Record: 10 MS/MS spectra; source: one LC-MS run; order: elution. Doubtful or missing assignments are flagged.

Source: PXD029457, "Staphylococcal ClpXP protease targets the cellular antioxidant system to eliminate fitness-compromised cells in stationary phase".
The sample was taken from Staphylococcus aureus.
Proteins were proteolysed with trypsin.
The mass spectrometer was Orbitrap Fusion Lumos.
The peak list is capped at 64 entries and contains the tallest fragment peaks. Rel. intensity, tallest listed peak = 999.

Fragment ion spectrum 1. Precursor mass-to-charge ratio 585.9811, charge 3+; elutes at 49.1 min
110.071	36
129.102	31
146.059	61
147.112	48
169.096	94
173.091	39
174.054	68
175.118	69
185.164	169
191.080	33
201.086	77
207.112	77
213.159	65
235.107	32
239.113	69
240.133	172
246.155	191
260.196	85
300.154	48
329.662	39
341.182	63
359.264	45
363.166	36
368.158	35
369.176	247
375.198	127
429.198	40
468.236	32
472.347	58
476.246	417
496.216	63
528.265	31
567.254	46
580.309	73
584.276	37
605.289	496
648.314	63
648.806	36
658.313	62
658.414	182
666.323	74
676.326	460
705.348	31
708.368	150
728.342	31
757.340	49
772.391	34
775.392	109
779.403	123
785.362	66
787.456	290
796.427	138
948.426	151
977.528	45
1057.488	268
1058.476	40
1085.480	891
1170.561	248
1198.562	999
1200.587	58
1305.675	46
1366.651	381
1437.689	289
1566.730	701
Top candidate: IVTHEQAW(+3.99)EADLVIK
Certainty: probable, 90%
Peak assignments:
110.071: H immonium
129.102: y(1)-H2O
147.112: y(1)
185.164: a(2)
213.159: b(2)
260.196: y(2)
359.264: y(3)
472.347: y(4)
580.309: b(5)
658.414: y(6)
708.368: b(6)
772.391: y(13)++
779.403: b(7)
787.456: y(7)
977.528: y(8)
1305.675: y(11)

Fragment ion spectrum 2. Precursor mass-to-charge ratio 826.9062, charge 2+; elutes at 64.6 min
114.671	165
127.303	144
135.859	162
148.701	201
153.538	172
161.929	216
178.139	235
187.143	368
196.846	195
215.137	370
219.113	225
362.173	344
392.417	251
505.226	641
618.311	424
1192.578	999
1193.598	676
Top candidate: TLM(+15.99)VTDGTSLLGADDK
Certainty: probable, 90%
Peak assignments:
187.143: a(2)
215.137: b(2)
362.173: b(3)
505.226: y(5)
618.311: y(6)
1192.578: y(12)

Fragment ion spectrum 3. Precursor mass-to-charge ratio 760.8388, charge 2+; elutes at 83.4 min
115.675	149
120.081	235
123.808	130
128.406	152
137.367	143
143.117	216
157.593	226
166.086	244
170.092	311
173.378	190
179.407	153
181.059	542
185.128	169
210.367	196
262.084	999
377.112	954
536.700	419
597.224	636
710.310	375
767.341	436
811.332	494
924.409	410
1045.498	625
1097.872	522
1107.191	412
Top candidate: NM(+15.99)DVTDDGHAIGLF
Certainty: likely, 80%
Peak assignments:
120.081: F immonium
166.086: y(1)
262.084: b(2)
377.112: b(3)
536.700: b(10)++
1045.498: y(10)

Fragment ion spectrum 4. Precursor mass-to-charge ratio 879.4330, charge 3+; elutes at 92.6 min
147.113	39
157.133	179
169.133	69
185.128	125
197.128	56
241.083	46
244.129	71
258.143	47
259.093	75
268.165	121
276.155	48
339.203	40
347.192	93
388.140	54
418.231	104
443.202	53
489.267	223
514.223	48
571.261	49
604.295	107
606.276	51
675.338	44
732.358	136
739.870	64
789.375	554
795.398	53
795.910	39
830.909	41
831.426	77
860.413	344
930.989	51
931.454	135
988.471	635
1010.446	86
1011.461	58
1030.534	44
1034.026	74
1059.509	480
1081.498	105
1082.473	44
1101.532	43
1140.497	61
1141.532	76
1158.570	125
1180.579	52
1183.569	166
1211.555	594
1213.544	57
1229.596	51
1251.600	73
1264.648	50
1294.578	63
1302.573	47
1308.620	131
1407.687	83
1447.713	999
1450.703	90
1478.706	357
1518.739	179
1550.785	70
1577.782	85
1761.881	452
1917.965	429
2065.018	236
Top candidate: unidentified

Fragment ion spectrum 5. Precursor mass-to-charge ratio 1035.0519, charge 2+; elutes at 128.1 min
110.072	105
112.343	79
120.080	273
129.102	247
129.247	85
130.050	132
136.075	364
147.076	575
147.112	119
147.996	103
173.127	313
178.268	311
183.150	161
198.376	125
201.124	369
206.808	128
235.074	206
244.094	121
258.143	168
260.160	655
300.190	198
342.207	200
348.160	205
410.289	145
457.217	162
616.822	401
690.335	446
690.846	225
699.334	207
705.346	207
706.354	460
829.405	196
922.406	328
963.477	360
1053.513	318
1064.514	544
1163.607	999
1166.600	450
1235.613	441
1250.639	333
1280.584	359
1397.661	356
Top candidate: TVGSLPSHDGLVSM(+15.99)LLSVLQ
Certainty: likely, 80%
Peak assignments:
110.072: H immonium
130.050: y(1)-NH3
147.076: y(1)
173.127: a(2)
201.124: b(2)
235.074: int. SM(+15.99)
258.143: b(3)
260.160: y(2)
300.190: int. LVS
342.207: y(3)-NH3
348.160: int. SM(+15.99)L
616.822: b(13)-H2O++
690.335: b(14)-H2O++
699.334: b(14)++
1163.607: b(12)
1250.639: b(13)
1397.661: b(14)

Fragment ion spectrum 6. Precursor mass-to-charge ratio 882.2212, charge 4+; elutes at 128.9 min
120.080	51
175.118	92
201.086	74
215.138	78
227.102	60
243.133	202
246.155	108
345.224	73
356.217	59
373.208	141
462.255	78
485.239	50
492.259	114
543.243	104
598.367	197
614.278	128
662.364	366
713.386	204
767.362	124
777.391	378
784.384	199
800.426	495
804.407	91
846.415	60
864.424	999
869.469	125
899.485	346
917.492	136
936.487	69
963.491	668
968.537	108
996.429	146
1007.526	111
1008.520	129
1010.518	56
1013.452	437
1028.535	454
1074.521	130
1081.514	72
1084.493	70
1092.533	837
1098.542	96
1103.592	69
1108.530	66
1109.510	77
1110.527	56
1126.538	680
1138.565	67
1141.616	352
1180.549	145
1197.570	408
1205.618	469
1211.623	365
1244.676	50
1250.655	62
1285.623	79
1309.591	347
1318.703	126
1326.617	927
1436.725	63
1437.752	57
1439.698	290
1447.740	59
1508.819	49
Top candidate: not identified

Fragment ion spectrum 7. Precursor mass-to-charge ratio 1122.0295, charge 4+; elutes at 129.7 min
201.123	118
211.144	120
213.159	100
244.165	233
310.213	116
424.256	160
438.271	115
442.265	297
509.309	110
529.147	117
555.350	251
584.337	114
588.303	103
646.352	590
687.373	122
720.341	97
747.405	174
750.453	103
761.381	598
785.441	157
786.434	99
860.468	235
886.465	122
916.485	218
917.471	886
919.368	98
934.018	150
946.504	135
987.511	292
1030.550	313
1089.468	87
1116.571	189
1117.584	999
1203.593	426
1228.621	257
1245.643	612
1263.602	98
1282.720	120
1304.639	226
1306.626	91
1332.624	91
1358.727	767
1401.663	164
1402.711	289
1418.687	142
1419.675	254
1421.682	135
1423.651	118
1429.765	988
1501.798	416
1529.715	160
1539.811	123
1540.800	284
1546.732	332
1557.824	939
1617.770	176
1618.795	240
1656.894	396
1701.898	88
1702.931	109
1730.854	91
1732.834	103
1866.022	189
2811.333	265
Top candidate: LVAGSGVYIC(+57.02)NEC(+57.02)IELC(+57.02)SEIVEEELAQNTSEAMTELPTPK picked at isotope +1
Certainty: probable, 90%
Peak assignments:
213.159: b(2)
244.165: y(2)
424.256: y(4)-H2O
442.265: y(4)
555.350: y(5)
584.337: b(7)
747.405: b(8)
785.441: y(7)
916.485: y(8)
987.511: y(9)
1116.571: y(10)
1117.584: y(10) isotope
1203.593: y(11)
1263.602: b(12)
1304.639: y(12)
1401.663: y(13)-NH3
1418.687: y(13)
1423.651: b(13)
1529.715: y(14)-NH3
1546.732: y(14)
1617.770: y(15)
1730.854: y(16)

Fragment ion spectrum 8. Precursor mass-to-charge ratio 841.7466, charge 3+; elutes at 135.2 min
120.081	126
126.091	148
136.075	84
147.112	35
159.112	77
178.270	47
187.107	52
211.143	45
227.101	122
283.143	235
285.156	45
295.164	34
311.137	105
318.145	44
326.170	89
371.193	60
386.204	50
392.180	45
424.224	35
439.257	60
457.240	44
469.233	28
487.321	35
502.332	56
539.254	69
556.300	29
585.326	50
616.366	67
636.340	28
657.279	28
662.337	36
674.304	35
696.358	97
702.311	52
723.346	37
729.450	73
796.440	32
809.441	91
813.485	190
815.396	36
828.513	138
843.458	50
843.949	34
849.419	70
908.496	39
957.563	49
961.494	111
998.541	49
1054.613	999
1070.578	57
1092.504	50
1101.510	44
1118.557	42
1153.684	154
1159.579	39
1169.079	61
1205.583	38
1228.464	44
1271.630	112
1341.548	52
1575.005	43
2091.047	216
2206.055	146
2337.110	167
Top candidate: SVMDSGFDGYFLIAANPVDILTR and a sodium ion in place of a proton (+21.982 Da), position not fixed by the fragments
Certainty: possible, 40%
Peak assignments:
120.081: F immonium
136.075: Y immonium
159.112: a(2)
187.107: b(2)
318.145: b(3)
424.224: int. YFL
502.332: y(4)
813.485: y(7)
1169.079: y(21)++
1228.464: b(11)
1341.548: b(12)
2091.047: y(19)
2206.055: y(20)
2337.110: y(21)

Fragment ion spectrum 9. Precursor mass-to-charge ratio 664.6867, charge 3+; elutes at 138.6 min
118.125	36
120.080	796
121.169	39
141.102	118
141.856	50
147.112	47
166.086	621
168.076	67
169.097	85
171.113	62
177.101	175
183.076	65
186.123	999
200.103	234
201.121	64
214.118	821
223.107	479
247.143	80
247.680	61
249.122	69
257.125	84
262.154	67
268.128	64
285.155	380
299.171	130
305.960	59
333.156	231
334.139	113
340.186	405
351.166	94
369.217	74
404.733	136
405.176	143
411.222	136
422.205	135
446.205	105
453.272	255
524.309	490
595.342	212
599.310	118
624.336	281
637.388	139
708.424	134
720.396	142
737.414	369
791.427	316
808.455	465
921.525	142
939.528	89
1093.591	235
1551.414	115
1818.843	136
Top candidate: NVAPLELALSSGATFVAQGF
Certainty: confident, 99%
Peak assignments:
120.080: F immonium
141.102: int. AP-CO
166.086: y(1)
169.097: int. AP
171.113: int. VA
186.123: a(2)
200.103: int. AQ
201.121: int. LS
214.118: b(2)
223.107: y(2)
247.143: int. FV
249.122: int. TF
257.125: int. AQG
268.128: b(3)-NH3
285.155: b(3)
299.171: int. VAQ
333.156: y(3)-H2O
334.139: y(3)-NH3
340.186: int. PLE
351.166: y(3)
405.176: y(4)-NH3
411.222: int. APLE
422.205: y(4)
453.272: int. PLEL
524.309: int. PLELA
624.336: b(6)
637.388: int. PLELAL
720.396: b(7)-NH3
737.414: b(7)
791.427: b(8)-NH3
808.455: b(8)

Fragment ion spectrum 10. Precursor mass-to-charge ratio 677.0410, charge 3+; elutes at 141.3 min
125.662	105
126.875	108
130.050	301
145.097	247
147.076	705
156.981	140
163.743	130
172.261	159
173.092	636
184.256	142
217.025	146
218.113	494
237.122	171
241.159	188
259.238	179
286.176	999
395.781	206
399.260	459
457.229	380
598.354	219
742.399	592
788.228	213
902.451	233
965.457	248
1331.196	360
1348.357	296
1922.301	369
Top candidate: TAIIIDDIIDTAGTITLAAQ
Certainty: probable, 90%
Peak assignments:
130.050: y(1)-NH3
145.097: a(2)
147.076: y(1)
173.092: b(2)
218.113: y(2)
286.176: b(3)
399.260: b(4)
457.229: int. IIDD
598.354: y(6)-H2O
742.399: b(7)